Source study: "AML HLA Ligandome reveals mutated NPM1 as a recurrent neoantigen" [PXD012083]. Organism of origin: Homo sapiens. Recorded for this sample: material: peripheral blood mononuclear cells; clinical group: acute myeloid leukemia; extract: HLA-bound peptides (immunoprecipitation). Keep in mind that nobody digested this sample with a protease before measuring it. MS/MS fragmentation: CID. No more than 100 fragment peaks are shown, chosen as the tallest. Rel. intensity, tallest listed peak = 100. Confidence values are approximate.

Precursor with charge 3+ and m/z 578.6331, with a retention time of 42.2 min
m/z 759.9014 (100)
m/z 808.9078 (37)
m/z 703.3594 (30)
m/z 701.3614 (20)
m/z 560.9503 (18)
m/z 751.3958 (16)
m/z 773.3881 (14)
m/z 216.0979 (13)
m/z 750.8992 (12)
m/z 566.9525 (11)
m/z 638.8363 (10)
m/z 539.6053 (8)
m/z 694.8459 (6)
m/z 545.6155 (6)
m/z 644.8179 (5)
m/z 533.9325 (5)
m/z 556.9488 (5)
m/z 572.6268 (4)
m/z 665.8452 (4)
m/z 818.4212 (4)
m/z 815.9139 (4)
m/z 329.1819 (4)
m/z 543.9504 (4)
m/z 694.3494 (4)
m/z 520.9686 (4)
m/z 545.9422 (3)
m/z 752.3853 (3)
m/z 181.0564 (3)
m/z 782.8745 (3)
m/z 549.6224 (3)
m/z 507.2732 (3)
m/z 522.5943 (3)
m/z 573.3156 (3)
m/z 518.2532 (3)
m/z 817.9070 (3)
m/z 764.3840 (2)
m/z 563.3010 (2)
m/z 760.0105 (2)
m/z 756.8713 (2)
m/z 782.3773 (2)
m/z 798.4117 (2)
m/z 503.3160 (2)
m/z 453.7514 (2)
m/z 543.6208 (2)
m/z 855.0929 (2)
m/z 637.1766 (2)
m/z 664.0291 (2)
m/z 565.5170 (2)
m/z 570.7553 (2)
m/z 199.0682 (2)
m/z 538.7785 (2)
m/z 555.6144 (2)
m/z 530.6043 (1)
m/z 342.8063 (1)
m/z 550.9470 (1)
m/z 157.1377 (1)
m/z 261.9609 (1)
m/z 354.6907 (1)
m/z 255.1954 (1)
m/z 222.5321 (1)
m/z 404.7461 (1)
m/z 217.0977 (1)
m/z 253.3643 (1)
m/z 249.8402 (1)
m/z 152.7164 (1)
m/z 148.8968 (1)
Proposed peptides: {"SQLEMARQKKESEAV": 0.90}
Modifications: none | Formula: C71H124N22O26S | Calculated mass: 1732.8778 Da | Precursor mass error: -0.2 ppm | Cleavages seen: 7 of 14 | From protein: Moesin (MSN, P26038) | Organism: Homo sapiens | Measured neutral mass: 1732.877 Da | Order not shown by the fragments: A6-E13
Interpreted peaks: 216.0979 = b2 | 329.1819 = b3 | 549.6224 = y14^3 | 572.6268 = parent-H2O^3 | 573.3156 = y10^2 | 638.8363 = y11^2 | 694.3494 = y12-H2O^2 | 694.8459 = y12-NH3^2 | 703.3594 = y12^2 | 750.8992 = y13-H2O^2 | 751.3958 = y13-H2O^2+i | 759.9014 = y13^2 | 764.3840 = b13-H2O^2 | 773.3881 = b13^2 | 808.9078 = b14^2